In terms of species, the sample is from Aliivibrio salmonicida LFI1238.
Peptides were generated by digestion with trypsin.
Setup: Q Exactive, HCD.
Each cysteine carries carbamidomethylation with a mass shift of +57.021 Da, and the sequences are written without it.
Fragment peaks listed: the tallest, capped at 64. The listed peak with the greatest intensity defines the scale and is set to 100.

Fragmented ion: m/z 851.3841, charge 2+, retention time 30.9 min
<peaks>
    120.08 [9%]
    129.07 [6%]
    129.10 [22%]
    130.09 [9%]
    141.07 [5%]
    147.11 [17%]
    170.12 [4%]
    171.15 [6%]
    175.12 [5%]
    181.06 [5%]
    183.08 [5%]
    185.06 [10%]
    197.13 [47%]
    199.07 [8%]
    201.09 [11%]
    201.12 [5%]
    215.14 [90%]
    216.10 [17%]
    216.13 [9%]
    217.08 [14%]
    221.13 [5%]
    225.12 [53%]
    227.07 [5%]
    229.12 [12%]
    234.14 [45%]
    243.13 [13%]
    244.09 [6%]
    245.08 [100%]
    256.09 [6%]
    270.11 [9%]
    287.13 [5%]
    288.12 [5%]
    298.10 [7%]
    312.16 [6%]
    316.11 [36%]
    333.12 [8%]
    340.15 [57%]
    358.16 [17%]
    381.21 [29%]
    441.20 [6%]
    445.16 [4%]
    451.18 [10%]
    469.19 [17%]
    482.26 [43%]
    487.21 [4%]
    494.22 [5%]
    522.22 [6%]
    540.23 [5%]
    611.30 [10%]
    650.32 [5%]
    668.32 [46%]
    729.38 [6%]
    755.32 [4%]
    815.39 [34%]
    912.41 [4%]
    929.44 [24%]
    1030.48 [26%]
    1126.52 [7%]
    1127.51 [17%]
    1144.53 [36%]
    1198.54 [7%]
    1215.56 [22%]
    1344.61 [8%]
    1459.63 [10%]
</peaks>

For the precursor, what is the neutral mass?
From (m/z − 1.00728) × 2 we get 1700.754 Da.

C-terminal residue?
Lysine (K)

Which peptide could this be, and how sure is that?
ELDEANTNFGETFSK [near certain, 99%]

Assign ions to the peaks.
120.08 is imm. F, 129.10 is y1-H2O, 130.09 is y1-NH3, 147.11 is y1, 183.08 is internal EA-H2O, 201.09 is internal EA, 201.12 is internal LD-CO, 215.14 is a2, 216.10 is internal NT, 216.13 is y2-H2O, 217.08 is internal DE-CO, 225.12 is b2-H2O, 227.07 is internal DE-H2O, 229.12 is internal LD, 234.14 is y2, 243.13 is b2, 245.08 is internal DE, 270.11 is internal GET-H2O, 287.13 is internal ANT, 288.12 is internal GET, 298.10 is internal DEA-H2O, 316.11 is internal DEA, 340.15 is b3-H2O, 358.16 is b3, 381.21 is y3, 469.19 is b4-H2O, 482.26 is y4, 487.21 is b4, 540.23 is b5-H2O, 611.30 is y5, 650.32 is y6-H2O, 668.32 is y6, 755.32 is b7-H2O, 815.39 is y7, 912.41 is y8-NH3, 929.44 is y8, 1030.48 is y9, 1126.52 is y10-H2O, 1127.51 is y10-NH3, 1144.53 is y10, 1198.54 is y11-NH3, 1215.56 is y11, 1344.61 is y12, 1459.63 is y13

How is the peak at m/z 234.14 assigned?
Identity of m/z 234.14: y2 - the last 2 residues (SK), charge 1+.

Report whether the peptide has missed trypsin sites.
None present.